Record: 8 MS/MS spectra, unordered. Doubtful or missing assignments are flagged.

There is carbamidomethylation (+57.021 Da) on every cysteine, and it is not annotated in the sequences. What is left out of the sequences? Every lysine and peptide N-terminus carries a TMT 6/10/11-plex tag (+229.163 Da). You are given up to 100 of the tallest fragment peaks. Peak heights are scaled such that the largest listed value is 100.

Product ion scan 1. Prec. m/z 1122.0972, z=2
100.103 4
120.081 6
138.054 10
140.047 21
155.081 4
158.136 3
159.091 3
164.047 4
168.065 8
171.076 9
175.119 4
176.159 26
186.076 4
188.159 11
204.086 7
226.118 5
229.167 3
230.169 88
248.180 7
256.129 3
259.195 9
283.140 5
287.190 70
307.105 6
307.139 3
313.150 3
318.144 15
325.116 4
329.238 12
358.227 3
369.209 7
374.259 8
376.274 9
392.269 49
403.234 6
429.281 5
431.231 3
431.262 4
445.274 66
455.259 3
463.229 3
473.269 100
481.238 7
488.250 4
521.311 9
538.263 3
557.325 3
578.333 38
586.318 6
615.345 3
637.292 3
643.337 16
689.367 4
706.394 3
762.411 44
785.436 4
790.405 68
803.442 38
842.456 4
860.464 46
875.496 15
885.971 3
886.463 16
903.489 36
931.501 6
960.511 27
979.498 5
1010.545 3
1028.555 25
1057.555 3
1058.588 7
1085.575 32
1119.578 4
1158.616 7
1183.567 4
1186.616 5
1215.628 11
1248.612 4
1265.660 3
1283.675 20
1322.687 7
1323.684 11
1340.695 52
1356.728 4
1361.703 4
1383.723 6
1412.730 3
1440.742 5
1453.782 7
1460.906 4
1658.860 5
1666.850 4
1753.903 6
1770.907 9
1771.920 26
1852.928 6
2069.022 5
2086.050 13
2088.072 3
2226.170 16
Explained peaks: none
Rank 1: none found

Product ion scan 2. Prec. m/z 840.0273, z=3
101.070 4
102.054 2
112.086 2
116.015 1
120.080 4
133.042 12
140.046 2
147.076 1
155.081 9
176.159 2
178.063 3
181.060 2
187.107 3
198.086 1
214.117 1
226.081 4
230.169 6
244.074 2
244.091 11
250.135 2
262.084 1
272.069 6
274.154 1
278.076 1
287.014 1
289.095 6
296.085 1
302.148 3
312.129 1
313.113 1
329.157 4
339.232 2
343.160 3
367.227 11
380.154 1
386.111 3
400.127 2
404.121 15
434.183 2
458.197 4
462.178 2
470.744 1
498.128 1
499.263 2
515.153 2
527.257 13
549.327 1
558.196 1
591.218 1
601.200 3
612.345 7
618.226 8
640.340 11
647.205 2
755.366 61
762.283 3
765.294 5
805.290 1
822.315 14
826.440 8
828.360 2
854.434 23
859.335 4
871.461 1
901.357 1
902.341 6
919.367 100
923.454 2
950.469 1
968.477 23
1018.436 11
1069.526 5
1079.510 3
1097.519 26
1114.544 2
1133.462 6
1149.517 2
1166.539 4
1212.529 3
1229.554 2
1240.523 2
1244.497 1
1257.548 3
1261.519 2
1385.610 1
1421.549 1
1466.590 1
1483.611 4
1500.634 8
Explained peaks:
329.16  y_3
458.20  y_4
618.23  y_5
765.29  y_6
822.32  y_7
919.37  y_8
1018.44  y_9
1133.46  y_10
1261.52  y_11
1421.55  y_12
367.23  b_1
527.26  b_2
640.34  b_3
755.37  b_4
854.43  b_5
968.48  b_6
1097.52  b_7
1257.55  b_8
1385.61  b_9
1500.63  b_10
312.13  y_3-NH3
601.20  y_5-NH3
805.29  y_7-NH3
901.36  y_8-H2O
902.34  y_8-NH3
1244.50  y_11-NH3
950.47  b_6-H2O
1079.51  b_7-H2O
1240.52  b_8-NH3
1483.61  b_10-NH3
339.23  a_1
499.26  a_2
612.35  a_3
826.44  a_5
1069.53  a_7
1229.55  a_8
155.08  internal-PG
214.12  internal-VN
226.08  internal-NE-H2O
244.09  internal-NE
289.10  internal-CQ
302.15  internal-PGF
343.16  internal-VNE
386.11  internal-NEC-H2O
404.12  internal-NEC
462.18  internal-PGFC
591.22  internal-PGFCE
101.07  Imm-Q
102.05  Imm-E
112.09  Imm-R-NH3
120.08  Imm-F
133.04  Imm-C(cam)
230.17  cleaved tag
Rank 1: HCIDVNECQDVPGFCEN[Ammonia-loss]GR
Posterior probability: 60%

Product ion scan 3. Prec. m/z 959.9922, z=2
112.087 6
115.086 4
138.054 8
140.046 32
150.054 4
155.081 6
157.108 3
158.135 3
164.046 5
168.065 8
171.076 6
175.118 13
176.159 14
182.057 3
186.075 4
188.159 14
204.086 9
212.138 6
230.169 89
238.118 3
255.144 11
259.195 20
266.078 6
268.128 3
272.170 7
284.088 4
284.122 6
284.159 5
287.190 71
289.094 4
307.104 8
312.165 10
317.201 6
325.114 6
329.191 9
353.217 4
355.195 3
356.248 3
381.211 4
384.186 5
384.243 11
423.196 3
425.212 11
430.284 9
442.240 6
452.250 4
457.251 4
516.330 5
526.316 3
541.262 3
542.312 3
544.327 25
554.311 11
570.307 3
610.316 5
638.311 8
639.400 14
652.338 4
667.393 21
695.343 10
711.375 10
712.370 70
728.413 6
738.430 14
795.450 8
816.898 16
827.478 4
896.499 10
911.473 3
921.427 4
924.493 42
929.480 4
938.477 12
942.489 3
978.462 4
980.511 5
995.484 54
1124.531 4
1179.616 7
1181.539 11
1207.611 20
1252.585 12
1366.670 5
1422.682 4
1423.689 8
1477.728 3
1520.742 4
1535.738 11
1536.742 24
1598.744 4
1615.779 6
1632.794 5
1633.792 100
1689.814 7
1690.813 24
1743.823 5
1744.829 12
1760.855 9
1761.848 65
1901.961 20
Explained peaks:
175.12  y_1
272.17  y_2
329.19  y_3
457.25  y_4
712.37  y_7
995.48  y_10
1124.53  y_11
1181.54  y_12
1252.59  y_13
1422.68  y_15
1535.74  y_16
1632.79  y_17
816.90  y_17++
287.19  b_1
384.24  b_2
554.31  b_4
667.39  b_5
738.43  b_6
795.45  b_7
924.49  b_8
1207.61  b_11
157.11  y_1-H2O
255.14  y_2-NH3
312.17  y_3-NH3
695.34  y_7-NH3
978.46  y_10-NH3
259.20  a_1
356.25  a_2
526.32  a_4
639.40  a_5
896.50  a_8
1179.62  a_11
268.13  internal-PP[Oxidation]G
284.12  internal-GEP
284.16  internal-P[Oxidation]GL
355.20  internal-P[Oxidation]GLA
381.21  internal-PP[Oxidation]GL
384.19  internal-PGTQ
452.25  internal-PP[Oxidation]GLA
541.26  internal-P[Oxidation]GLAGE
112.09  Imm-R-NH3
230.17  cleaved tag
Rank 1: GPP[Oxidation]GLAGEPGEPGTQGPR
Posterior probability: 90%
Formula: C79[13C]4H132N23[15N]O28
Calculated monoisotopic mass: 1917.9747 Da
Precursor error: -2.6 ppm
Bond coverage: 13 of 17

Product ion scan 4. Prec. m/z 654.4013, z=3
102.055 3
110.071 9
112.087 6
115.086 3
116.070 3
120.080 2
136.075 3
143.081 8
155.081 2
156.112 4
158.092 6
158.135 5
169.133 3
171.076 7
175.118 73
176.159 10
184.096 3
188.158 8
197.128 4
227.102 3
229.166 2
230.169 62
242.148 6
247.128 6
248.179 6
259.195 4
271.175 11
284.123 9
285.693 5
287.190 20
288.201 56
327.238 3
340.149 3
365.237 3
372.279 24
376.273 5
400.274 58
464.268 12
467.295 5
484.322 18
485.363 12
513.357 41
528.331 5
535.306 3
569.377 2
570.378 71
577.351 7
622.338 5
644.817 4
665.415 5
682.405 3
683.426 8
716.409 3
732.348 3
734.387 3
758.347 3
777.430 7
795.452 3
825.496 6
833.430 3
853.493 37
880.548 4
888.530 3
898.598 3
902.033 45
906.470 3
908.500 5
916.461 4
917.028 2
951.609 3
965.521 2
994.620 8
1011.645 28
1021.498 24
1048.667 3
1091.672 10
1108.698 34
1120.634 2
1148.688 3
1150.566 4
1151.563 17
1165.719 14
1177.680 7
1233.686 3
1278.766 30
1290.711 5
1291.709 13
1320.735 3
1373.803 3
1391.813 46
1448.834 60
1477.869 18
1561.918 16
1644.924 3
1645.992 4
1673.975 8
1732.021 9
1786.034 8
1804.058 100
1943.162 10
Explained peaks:
175.12  y_1
288.20  y_2
484.32  y_4
898.60  y_6
1011.65  y_7
1108.70  y_8
1165.72  y_9
1278.77  y_10
1391.81  y_11
1448.83  y_12
1561.92  y_13
287.19  b_1
400.27  b_2
513.36  b_3
570.38  b_4
683.43  b_5
853.49  b_7
1477.87  b_11
158.09  y_1-NH3
271.18  y_2-NH3
467.30  y_4-NH3
994.62  y_7-NH3
1091.67  y_8-NH3
1148.69  y_9-NH3
716.41  y_12-NH3++
665.42  b_5-H2O
259.20  a_1
372.28  a_2
485.36  a_3
825.50  a_7
143.08  internal-GP[Oxidation]-CO
155.08  internal-GP
169.13  internal-PV-CO
171.08  internal-GP[Oxidation]
197.13  internal-PV
227.10  internal-P[Oxidation]P[Oxidation]
284.12  internal-GP[Oxidation]P[Oxidation]
528.33  internal-P[Oxidation]GK
795.45  internal-P[Oxidation]GPP[Oxidation]GK
112.09  Imm-R-NH3
230.17  cleaved tag
Rank 1: GLIGP[Oxidation]P[Oxidation]GPP[Oxidation]GKPVIR
Posterior probability: 90%
Formula: C84[13C]8H155N21[15N]2O23
Calculated monoisotopic mass: 1960.1875 Da
Precursor error: -2.8 ppm
Bond coverage: 12 of 14

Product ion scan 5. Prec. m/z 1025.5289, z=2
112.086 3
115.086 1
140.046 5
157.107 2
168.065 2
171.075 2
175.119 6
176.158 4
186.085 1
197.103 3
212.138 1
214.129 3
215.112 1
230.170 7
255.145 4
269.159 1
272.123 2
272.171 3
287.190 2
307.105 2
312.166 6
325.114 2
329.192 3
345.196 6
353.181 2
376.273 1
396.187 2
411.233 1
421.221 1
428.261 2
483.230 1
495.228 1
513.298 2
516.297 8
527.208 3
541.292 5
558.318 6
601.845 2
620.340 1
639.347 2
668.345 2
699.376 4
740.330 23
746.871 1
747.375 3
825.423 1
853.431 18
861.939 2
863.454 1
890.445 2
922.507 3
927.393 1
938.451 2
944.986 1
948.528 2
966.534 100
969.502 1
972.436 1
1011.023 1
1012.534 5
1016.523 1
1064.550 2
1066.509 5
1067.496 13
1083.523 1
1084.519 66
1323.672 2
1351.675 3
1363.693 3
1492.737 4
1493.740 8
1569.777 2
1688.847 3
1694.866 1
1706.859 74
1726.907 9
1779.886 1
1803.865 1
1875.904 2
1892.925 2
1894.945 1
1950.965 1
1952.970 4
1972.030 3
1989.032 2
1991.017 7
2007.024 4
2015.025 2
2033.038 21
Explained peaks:
175.12  y_1
272.17  y_2
329.19  y_3
428.26  y_4
699.38  y_7
966.53  y_10
1492.74  y_16
746.87  y_16++
853.43  y_18++
345.20  b_1
558.32  b_3
969.50  b_8
1084.52  b_9
1351.68  b_12
157.11  y_1-H2O
255.15  y_2-NH3
312.17  y_3-NH3
411.23  y_4-NH3
948.53  y_10-H2O
1066.51  b_9-H2O
1067.50  b_9-NH3
1016.52  p-H2O++
171.08  internal-P[Oxidation]G
214.13  internal-GR
272.12  internal-P[Oxidation]GT
527.21  internal-P[Oxidation]GPSGD
112.09  Imm-R-NH3
230.17  cleaved tag
Rank 1: DGRP[Oxidation]GPSGDPGLP[Oxidation]GTVGPR
Posterior probability: 60%

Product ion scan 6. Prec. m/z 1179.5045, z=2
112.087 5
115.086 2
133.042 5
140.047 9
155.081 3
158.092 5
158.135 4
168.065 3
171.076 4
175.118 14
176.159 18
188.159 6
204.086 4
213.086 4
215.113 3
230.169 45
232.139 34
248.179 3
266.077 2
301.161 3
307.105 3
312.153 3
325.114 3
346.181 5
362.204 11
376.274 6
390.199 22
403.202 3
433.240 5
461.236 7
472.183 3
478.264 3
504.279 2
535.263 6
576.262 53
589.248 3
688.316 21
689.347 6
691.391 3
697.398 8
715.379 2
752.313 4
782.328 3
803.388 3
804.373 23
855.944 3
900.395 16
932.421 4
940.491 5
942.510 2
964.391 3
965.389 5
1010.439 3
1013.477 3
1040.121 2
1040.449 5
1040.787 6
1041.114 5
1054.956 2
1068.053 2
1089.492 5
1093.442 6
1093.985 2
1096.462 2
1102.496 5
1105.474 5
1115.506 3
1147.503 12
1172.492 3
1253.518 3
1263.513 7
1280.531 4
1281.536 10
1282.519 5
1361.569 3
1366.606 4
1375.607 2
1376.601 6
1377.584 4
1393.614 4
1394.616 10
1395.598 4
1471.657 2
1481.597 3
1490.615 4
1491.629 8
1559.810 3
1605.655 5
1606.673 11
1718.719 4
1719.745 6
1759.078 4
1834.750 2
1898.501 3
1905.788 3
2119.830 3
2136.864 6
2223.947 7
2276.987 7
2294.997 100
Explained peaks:
175.12  y_1
232.14  y_2
346.18  y_3
752.31  y_6
964.39  y_8
390.20  b_1
461.24  b_2
576.26  b_3
689.35  b_4
804.37  b_5
1093.44  b_7
1281.54  b_9
1394.62  b_10
1606.67  b_12
158.09  y_1-NH3
215.11  y_2-NH3
589.25  y_5-CH4SO
688.32  y_6-CH4SO
900.40  y_8-CH4SO
1013.48  y_9-CH4SO
1605.66  y_14-CH4SO
1263.51  b_9-H2O
1376.60  b_10-H2O
1377.58  b_10-NH3
362.20  a_1
433.24  a_2
1366.61  a_10
1147.50  p-CH4SO++
312.15  internal-PDV
472.18  internal-PDVC
112.09  Imm-R-NH3
133.04  Imm-C(cam)
230.17  cleaved tag
Rank 1: CADIN[Deamidated]ECSTIPDVCM[Oxidation]NGR
Posterior probability: 98%
Formula: C89[13C]4H153N26[15N]O36S4
Calculated monoisotopic mass: 2356.9959 Da
Precursor error: -0.6 ppm
Bond coverage: 12 of 17

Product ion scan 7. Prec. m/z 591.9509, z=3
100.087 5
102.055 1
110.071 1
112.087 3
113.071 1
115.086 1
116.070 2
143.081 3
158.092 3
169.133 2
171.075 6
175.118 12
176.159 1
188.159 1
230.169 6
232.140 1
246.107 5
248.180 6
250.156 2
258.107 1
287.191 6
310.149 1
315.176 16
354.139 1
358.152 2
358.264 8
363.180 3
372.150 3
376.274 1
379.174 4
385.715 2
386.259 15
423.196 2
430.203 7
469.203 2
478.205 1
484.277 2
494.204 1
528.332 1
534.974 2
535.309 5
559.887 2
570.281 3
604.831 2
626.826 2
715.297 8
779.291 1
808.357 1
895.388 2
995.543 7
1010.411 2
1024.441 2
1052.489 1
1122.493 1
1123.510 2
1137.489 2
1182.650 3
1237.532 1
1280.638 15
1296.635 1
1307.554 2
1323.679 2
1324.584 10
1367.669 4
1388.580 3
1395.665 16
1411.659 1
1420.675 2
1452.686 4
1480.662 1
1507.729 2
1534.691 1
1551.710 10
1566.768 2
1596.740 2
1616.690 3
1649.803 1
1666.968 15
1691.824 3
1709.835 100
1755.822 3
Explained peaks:
175.12  y_1
379.17  y_3
494.20  y_4
779.29  y_7
1388.58  y_13
287.19  b_1
386.26  b_2
995.54  b_8
1280.64  b_11
1395.67  b_12
1452.69  b_13
158.09  y_1-NH3
315.18  y_3-CH4SO
430.20  y_4-CH4SO
715.30  y_7-CH4SO
1324.58  y_13-CH4SO
358.26  a_2
1367.67  a_12
112.09  Imm-R-NH3
230.17  cleaved tag
Rank 1: GVP[Oxidation]GP[Oxidation]P[Oxidation]GRP[Oxidation]GDDGM[Oxidation]R
Posterior probability: 60%

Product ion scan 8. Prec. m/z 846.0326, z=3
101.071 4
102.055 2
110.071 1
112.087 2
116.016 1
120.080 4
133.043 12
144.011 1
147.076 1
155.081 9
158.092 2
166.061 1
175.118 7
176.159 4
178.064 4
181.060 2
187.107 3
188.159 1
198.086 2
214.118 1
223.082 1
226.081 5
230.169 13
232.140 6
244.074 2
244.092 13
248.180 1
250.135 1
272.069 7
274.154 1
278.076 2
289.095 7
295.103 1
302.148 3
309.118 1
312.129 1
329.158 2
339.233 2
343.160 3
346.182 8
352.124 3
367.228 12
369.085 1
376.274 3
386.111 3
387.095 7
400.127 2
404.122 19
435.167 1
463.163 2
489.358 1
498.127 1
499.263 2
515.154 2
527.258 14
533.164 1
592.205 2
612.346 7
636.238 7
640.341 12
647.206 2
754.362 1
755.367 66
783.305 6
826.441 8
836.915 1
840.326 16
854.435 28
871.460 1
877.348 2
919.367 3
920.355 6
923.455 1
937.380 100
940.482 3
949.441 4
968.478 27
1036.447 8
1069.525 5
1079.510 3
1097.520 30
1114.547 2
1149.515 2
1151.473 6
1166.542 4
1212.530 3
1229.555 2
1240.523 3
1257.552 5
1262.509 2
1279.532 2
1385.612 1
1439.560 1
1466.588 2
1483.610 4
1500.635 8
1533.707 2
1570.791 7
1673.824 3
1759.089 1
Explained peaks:
175.12  y_1
232.14  y_2
636.24  y_5
783.31  y_6
840.33  y_7
937.38  y_8
1036.45  y_9
1151.47  y_10
1279.53  y_11
1439.56  y_12
367.23  b_1
527.26  b_2
640.34  b_3
755.37  b_4
854.44  b_5
968.48  b_6
1097.52  b_7
1257.55  b_8
1385.61  b_9
1500.64  b_10
158.09  y_1-NH3
329.16  y_3-H2O
919.37  y_8-H2O
920.36  y_8-NH3
1262.51  y_11-NH3
1079.51  b_7-H2O
1240.52  b_8-NH3
1483.61  b_10-NH3
339.23  a_1
499.26  a_2
612.35  a_3
826.44  a_5
940.48  a_6
1069.53  a_7
1229.56  a_8
155.08  internal-PG
214.12  internal-VN
226.08  internal-NE-H2O
244.09  internal-NE
289.10  internal-CQ
302.15  internal-PGF
343.16  internal-VNE
386.11  internal-NEC-H2O
404.12  internal-NEC
533.16  internal-ECQD
101.07  Imm-Q
102.06  Imm-E
110.07  Imm-H
112.09  Imm-R-NH3
120.08  Imm-F
133.04  Imm-C(cam)
230.17  cleaved tag
Rank 1: HCIDVNECQDVPGFCEN[Deamidated]GR
Posterior probability: 25%

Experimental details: The biological material was derived from Nematostella vectensis. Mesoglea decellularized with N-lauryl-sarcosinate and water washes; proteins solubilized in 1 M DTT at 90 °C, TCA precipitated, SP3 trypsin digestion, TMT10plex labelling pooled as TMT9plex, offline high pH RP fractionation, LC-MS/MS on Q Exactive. Proteins were proteolysed with trypsin. The instrument in this experiment was Q Exactive.